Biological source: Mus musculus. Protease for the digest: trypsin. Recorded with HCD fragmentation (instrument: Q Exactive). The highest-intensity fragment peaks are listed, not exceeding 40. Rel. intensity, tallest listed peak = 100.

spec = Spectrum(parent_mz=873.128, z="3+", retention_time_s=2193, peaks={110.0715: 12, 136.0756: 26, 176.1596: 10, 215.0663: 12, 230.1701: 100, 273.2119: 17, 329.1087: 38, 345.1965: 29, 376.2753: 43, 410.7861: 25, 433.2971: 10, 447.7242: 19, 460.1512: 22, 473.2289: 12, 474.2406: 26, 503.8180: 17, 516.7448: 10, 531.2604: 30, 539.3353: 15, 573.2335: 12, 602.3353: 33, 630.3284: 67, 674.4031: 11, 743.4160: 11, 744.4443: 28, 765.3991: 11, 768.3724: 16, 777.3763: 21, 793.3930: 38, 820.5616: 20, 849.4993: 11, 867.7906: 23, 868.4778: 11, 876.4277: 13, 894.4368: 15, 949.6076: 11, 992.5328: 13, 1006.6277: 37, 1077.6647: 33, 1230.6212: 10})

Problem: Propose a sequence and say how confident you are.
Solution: (+229.16)-DEGVYTC(+57.02)SATNLAGESK(+229.16)K(+229.16), high, 99%

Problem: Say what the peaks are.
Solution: y1 (376.2753), y3 (820.5616), y3 2+ (410.7861), y4 (949.6076), y5 (1006.6277), y5 2+ (503.8180), y6 (1077.6647), y6 2+ (539.3353), b1 (345.1965), b2 (474.2406), b3 (531.2604), b4 (630.3284), b5 (793.3930), b6 (894.4368), b6-H2O (876.4277), a4 (602.3353), a5 (765.3991), Imm-Y (136.0756), whole tag (230.1701)

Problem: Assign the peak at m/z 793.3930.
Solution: m/z 793.3930 = b5; the first 5 residues (DEGVY), charge 1+.

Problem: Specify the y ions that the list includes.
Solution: y1, y3, y4, y5 and y6.

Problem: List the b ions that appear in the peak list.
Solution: b1, b2, b3, b4, b5 and b6.